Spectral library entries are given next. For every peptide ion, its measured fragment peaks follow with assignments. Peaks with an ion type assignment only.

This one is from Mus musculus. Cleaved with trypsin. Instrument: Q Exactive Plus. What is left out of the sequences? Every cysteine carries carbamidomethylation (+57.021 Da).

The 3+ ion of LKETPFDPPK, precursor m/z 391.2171
86.097 100% imm L/I
341.218 89% y3
129.102 68% y1-H2O
120.081 62% imm F
84.081 59% imm K-NH3
244.165 47% y2
147.113 37% y1
130.086 24% y1-NH3
360.153 12% int(PFD)
84.045 11% imm E-H2O
226.154 10% y2-H2O
472.275 9% b4
88.040 8% imm D
171.113 8% y3 2+
102.055 7% imm E
456.243 6% y4
323.206 6% y3-H2O
101.108 3% imm K
285.167 3% b5 2+
276.163 3% b5-H2O 2+
ID confidence: 99%

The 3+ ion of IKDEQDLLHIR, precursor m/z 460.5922
425.261 100% y3
175.118 95% y1
538.344 67% y4
110.071 66% imm H
651.428 46% y5
766.456 44% y6
288.202 44% y2
633.840 38% y10 2+
101.071 38% imm Q
213.134 27% y3 2+
894.510 26% y7
102.055 23% imm E
729.337 22% b6
569.792 21% y9 2+
422.897 19% y10 3+
235.116 18% b4-NH3 2+
503.277 16% y8-H2O 2+
439.247 15% y7-NH3 2+
1138.580 15% y9
326.217 15% y5 2+
242.186 14% b2
488.159 12% int(DEQD)
ID confidence: 99%

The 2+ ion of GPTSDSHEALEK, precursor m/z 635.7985
127.087 100% a2
155.081 85% b2
147.112 57% y1
1015.467 55% y9
1116.514 49% y10
129.102 43% y1-H2O
88.040 42% imm D
130.086 40% y1-NH3
258.145 34% y2-H2O
813.407 33% y7
256.129 29% b3
460.276 27% y4
276.155 26% y2
928.437 24% y8
607.288 23% y11 2+
589.320 23% y5
726.381 23% y6
549.754 21% y10-H2O 2+
626.794 20% p-H2O 2+
995.446 20% b10
882.354 17% b9
508.239 17% y9 2+
238.118 15% b3-H2O
1124.475 14% b11
389.240 14% y3
110.071 12% imm H
558.760 10% y10 2+
102.055 10% imm E
811.319 10% b8
ID confidence: 99%

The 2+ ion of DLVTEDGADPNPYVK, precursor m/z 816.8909
717.391 100% y6
229.117 78% b2
201.123 68% a2
506.296 39% y4
1075.500 35% y10
1305.593 26% y12
960.476 25% y9
832.418 18% y7
328.184 14% b3
1204.549 12% y11
246.180 8% y2
411.225 8% b4-H2O
147.112 7% y1
130.086 6% y1-NH3
327.131 6% int(DPN)
231.096 6% int(TE)
212.102 6% int(PN)
571.290 5% int(PNPYV)
129.101 5% y1-H2O
203.101 5% int(TE-CO)
346.126 4% int(TED)
472.220 4% int(PNPY)
903.455 4% y8
136.075 4% imm Y
261.122 4% int(PY)
359.117 4% int(DGAD)
ID confidence: 99%